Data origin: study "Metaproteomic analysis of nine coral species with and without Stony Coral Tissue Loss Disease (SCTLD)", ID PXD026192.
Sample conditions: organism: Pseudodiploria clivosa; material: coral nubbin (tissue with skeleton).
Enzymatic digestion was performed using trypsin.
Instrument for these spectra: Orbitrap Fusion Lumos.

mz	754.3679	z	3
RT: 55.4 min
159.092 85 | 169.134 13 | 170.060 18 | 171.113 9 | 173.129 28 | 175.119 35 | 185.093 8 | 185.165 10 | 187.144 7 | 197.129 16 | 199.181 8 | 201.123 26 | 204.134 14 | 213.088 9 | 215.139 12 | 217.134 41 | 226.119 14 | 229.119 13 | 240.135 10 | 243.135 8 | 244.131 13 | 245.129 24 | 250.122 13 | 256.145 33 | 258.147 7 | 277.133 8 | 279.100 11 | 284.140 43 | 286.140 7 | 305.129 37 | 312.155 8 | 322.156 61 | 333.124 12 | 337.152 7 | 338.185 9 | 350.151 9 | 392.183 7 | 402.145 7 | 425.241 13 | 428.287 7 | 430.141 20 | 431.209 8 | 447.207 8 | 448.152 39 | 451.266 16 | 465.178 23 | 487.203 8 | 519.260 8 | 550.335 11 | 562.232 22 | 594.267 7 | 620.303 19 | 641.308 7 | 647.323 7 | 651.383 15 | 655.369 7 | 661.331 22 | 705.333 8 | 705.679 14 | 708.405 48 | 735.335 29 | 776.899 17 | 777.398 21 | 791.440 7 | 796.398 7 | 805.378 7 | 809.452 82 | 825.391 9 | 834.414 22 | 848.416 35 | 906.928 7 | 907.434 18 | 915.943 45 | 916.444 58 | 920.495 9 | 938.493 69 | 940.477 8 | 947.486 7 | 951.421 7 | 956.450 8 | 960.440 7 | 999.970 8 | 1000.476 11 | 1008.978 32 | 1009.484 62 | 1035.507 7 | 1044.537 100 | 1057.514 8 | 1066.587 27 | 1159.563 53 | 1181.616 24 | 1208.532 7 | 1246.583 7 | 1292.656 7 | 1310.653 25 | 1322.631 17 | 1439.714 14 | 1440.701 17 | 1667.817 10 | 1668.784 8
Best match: none found
Observed mass: 2260.082 Da